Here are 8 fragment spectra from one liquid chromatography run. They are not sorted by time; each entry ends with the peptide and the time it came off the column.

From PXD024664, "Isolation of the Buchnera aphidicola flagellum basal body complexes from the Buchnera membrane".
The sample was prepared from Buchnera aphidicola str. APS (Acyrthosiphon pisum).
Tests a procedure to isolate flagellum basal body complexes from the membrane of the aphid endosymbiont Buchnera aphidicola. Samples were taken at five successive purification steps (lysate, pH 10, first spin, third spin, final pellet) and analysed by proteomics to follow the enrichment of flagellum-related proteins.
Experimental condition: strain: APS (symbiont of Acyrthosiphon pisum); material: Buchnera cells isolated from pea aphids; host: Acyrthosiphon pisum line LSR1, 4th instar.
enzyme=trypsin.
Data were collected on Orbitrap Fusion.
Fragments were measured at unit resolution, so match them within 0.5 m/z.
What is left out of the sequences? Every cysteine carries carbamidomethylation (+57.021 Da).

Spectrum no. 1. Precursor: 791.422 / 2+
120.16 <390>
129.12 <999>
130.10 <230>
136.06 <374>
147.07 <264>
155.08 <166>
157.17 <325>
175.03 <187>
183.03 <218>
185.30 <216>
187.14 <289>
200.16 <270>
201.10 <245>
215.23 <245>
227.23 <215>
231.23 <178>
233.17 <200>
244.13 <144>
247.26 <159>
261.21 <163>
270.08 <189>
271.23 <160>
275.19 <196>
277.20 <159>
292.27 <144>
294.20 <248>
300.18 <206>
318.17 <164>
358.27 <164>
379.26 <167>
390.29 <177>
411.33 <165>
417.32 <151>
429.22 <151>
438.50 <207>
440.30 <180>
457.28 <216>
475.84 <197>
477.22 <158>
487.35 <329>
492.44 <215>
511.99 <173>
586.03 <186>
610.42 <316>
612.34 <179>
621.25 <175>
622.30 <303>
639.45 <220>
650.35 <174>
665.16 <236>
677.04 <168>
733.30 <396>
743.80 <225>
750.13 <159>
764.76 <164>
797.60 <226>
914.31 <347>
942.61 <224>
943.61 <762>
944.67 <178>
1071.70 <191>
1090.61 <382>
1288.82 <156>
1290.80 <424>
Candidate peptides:
* KYSLFPIFEYFK: confident
Peak identities:
immonium F	120.16
y(1)-H2O	129.12
immonium Y	136.06
y(1)	147.07
b(2)-NH3	275.19
y(2)-NH3	277.20
b(2)	292.27
y(2)	294.20
b(3)	379.26
y(3)-NH3	440.30
y(3)	457.28
b(4)	492.44
b(5)-H2O	621.25
b(5)-NH3	622.30
b(5)	639.45
y(5)	733.30
y(7)	943.61
y(7) isotope	944.67
y(8)	1090.61
b(10)	1288.82
y(10)	1290.80
tR = 51.4 min

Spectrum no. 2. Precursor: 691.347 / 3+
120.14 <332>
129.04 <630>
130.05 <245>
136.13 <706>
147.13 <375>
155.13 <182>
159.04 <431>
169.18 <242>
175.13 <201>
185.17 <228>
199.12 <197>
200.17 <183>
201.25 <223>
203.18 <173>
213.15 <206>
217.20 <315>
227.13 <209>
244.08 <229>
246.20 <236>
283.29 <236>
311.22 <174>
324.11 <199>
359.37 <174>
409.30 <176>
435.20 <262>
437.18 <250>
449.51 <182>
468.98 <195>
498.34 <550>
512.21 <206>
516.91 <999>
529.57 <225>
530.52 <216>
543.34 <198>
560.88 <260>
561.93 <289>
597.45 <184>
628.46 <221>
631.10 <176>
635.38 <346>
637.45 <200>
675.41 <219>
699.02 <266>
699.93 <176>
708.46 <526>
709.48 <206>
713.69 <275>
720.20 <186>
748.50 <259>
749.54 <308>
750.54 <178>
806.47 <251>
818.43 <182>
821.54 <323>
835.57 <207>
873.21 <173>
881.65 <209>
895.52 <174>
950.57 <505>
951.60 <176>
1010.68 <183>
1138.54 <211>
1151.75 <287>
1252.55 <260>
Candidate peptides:
* KAAEEGYSNATEIADYLVK: confident
Peak identities:
immonium Y	136.13
y(1)	147.13
y(2)	246.20
y(3)	359.37
b(11) 2+ or y(10) 2+	561.93
y(5)	637.45
y(6)	708.46
y(6) isotope	709.48
b(7)	749.54
b(7) isotope	750.54
b(8)-H2O	818.43
y(7)	821.54
y(8)	950.57
y(8) isotope	951.60
tR = 37.2 min

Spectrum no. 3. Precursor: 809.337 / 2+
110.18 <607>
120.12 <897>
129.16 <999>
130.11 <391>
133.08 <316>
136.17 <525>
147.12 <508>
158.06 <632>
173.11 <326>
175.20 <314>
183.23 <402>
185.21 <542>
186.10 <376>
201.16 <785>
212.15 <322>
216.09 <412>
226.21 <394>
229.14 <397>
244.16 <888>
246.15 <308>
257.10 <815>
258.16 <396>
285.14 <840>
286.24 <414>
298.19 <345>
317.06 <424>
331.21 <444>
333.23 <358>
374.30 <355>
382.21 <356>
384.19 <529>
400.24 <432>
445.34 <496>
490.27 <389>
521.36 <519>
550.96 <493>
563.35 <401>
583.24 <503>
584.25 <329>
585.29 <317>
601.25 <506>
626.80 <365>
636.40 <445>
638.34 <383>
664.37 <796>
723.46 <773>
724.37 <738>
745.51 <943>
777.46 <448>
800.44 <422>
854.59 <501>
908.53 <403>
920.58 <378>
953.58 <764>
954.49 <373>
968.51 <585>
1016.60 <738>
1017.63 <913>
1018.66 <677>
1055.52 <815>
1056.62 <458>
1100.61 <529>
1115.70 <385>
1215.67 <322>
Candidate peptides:
* EVSSCSNMSDFQAR: confident
Peak identities:
immonium F	120.12
y(1)	175.20
a(2)	201.16
b(2)	229.14
y(2)	246.15
b(3)-H2O	298.19
y(3)	374.30
y(4)	521.36
b(5)	563.35
y(5)	636.40
y(6)	723.46
prec-H2O 2+	800.44
y(7)	854.59
y(8)	968.51
y(9)	1055.52
y(9) isotope	1056.62
y(10)	1215.67
tR = 22.6 min

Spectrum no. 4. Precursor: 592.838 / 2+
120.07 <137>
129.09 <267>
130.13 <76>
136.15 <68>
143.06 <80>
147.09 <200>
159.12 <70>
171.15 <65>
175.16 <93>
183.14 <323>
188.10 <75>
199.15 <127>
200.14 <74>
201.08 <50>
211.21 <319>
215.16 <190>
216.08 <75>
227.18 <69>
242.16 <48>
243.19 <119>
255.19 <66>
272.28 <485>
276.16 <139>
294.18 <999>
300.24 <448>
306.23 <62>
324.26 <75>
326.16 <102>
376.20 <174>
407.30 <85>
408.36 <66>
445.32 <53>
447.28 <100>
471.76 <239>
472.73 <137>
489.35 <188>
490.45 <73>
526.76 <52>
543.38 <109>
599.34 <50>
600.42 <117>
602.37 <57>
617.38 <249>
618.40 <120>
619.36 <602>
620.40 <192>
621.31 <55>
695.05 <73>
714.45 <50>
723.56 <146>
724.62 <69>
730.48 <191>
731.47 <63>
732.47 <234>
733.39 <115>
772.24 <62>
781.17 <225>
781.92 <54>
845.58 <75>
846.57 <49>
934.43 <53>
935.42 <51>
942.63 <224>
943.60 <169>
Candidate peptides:
* IEPLLPNNFK: confident
Peak identities:
immonium F	120.07
y(1)-H2O	129.09
y(1)	147.09
a(2)	215.16
b(2)	243.19
y(2)-H2O	276.16
y(2)	294.18
y(8) 2+	471.76
y(5)-NH3	602.37
y(5)	619.36
y(5) isotope	620.40
y(6)-H2O	714.45
y(6)	732.47
y(6) isotope	733.39
y(7)	845.58
y(7) isotope	846.57
y(8)	942.63
y(8) isotope	943.60
tR = 34.3 min

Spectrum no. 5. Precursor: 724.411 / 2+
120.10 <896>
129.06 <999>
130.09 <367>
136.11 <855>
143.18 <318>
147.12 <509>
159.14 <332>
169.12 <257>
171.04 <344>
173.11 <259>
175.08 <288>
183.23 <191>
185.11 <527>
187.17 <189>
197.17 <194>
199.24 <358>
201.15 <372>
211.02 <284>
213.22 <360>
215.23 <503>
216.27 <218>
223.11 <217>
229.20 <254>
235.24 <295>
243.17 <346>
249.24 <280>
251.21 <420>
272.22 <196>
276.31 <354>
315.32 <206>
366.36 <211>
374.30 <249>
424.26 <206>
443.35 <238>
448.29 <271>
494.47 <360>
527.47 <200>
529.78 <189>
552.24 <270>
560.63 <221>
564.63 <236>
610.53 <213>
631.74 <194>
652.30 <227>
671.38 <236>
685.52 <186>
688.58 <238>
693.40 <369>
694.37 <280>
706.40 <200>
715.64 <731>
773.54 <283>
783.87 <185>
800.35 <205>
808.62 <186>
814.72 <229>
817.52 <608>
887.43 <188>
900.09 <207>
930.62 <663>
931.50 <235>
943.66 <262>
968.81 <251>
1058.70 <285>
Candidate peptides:
* ELFKLENSLGGIK: confident
Peak identities:
immonium F	120.10
y(1)	147.12
a(2)	215.23
b(2)	243.17
y(4)	374.30
y(7)	688.58
prec-H2O 2+	715.64
y(8)	817.52
y(9)	930.62
y(9) isotope	931.50
y(10)	1058.70
tR = 35.3 min

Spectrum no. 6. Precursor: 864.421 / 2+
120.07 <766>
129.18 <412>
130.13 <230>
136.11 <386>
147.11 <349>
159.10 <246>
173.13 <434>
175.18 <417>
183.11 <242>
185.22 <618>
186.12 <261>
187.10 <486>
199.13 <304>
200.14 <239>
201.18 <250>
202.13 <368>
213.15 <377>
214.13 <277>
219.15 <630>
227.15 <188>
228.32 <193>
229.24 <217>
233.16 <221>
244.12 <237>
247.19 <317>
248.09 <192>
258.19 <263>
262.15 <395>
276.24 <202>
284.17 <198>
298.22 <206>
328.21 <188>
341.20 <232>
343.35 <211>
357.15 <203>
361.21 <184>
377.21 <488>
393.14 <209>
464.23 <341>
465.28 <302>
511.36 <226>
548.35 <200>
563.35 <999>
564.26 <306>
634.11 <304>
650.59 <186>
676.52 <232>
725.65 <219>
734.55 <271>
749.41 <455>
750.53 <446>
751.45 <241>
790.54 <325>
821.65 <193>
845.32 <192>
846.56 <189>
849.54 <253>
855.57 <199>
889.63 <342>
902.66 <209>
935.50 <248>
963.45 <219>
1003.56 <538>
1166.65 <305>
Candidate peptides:
* VFNSNYNVNIWTEK: confident
Peak identities:
immonium F	120.07
y(1)-H2O	129.18
immonium Y	136.11
y(1)	147.11
immonium W	159.10
a(2)	219.15
b(2)-H2O	229.24
b(2)	247.19
y(2)-H2O	258.19
y(2)	276.24
b(3)-H2O	343.35
b(3)	361.21
y(3)	377.21
y(4)	563.35
y(4) isotope	564.26
y(5)	676.52
y(6)	790.54
prec-H2O 2+	855.57
y(7)	889.63
y(8)	1003.56
y(9)	1166.65
tR = 38.1 min

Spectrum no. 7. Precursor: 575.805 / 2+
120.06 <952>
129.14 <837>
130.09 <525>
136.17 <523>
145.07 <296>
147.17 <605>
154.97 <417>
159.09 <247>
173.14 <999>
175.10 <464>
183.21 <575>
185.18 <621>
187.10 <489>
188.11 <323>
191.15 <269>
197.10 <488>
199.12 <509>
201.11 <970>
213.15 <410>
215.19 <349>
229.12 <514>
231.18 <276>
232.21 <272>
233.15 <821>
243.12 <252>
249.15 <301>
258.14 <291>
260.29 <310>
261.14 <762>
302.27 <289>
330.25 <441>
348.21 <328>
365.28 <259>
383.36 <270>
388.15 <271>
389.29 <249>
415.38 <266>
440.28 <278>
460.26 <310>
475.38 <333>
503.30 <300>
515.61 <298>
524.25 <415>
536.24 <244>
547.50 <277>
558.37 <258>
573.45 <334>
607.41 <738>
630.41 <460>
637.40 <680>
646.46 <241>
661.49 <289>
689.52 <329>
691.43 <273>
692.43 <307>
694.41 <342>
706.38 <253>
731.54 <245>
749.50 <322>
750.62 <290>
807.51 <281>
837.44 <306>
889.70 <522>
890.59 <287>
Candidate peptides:
* EALSLLTM[Oxidation]EK: confident
Peak identities:
y(1)-H2O	129.14
y(1)	147.17
a(2)	173.14
b(2)	201.11
y(2)-H2O	258.14
b(4)-H2O	383.36
y(4)	524.25
y(5)	637.40
y(7)	837.44
tR = 30.3 min

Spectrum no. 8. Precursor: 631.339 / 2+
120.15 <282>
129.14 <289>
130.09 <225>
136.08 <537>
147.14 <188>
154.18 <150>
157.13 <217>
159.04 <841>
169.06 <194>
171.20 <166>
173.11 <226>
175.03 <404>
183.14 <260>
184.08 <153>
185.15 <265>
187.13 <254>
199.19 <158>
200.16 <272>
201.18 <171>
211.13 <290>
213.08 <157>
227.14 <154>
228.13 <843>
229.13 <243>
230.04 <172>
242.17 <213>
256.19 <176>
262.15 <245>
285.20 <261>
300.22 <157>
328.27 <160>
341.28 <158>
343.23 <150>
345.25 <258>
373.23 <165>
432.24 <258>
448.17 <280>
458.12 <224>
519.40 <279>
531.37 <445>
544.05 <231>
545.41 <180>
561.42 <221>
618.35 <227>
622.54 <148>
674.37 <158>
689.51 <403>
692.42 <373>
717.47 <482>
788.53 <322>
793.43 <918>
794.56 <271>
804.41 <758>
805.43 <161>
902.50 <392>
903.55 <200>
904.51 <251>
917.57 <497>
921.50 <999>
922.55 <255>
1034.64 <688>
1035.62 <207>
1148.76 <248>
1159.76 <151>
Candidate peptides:
* INIQTMLWSR: confident
Peak identities:
y(1)-H2O	157.13
immonium W	159.04
y(1)	175.03
a(2)	200.16
b(2)-NH3	211.13
b(2)	228.13
y(2)	262.15
b(3)	341.28
y(3)	448.17
y(4)	561.42
prec-H2O 2+	622.54
y(5)-H2O	674.37
y(5)	692.42
y(6)	793.43
y(6) isotope	794.56
y(7)	921.50
y(7) isotope	922.55
y(8)	1034.64
y(8) isotope	1035.62
y(9)	1148.76
tR = 43.0 min